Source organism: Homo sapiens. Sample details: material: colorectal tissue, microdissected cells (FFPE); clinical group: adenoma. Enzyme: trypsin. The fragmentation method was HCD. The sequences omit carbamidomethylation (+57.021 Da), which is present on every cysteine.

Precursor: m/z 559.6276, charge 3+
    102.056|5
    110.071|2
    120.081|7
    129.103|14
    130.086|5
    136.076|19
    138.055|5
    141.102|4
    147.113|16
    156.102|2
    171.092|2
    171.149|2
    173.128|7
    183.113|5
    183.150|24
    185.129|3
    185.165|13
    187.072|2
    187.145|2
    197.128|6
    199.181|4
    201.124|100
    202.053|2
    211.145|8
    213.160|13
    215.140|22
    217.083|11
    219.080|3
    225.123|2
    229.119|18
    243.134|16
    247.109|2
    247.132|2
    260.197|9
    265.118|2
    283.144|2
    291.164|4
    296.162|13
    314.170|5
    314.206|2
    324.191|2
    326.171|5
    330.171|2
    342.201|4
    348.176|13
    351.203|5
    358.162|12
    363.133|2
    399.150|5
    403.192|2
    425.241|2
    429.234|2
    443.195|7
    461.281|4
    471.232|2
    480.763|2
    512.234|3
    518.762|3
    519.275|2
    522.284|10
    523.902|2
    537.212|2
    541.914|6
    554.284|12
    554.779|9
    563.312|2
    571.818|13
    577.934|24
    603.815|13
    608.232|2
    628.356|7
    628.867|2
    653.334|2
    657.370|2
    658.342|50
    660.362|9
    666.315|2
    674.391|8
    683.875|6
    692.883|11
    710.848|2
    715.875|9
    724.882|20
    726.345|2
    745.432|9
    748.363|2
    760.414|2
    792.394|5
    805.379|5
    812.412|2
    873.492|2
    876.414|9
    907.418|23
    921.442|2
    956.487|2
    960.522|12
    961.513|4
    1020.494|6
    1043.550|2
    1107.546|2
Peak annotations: y1 (147.11), y4 (461.28), y6 (674.39), y7 (745.43), y8 (873.49), y9 (960.52), y9²⁺ (480.76), y10 (1107.55), y10²⁺ (554.28), y11²⁺ (603.82), y12²⁺ (660.36), y13²⁺ (724.88), b2 (229.12), b3 (358.16), y1-H2O (129.10), y1-NH3 (130.09), y6-NH3 (657.37), y10-CH4SO²⁺ (522.28), y11-CH4SO²⁺ (571.82), y12-CH4SO²⁺ (628.36), y13-CH4SO²⁺ (692.88), y13-H2O²⁺ (715.88), a2 (201.12), a3 (330.17), internal ELV-H2O (324.19), internal ELV (342.20), internal M(+15.99)SQ (363.13), imm(E) (102.06)
Putative IDs:
* DIELVM(+15.99)SQANVSRAK [99%]
Chemical formula: C69H121N21O25S
Calculated monoisotopic mass: 1675.8563 Da
Share of listed intensity explained: 42%
Protein match: Nascent polypeptide-associated complex subunit alpha (NACA, Q13765)
Residues the ladder does not order: D1-I2, N10-V11, S12-A14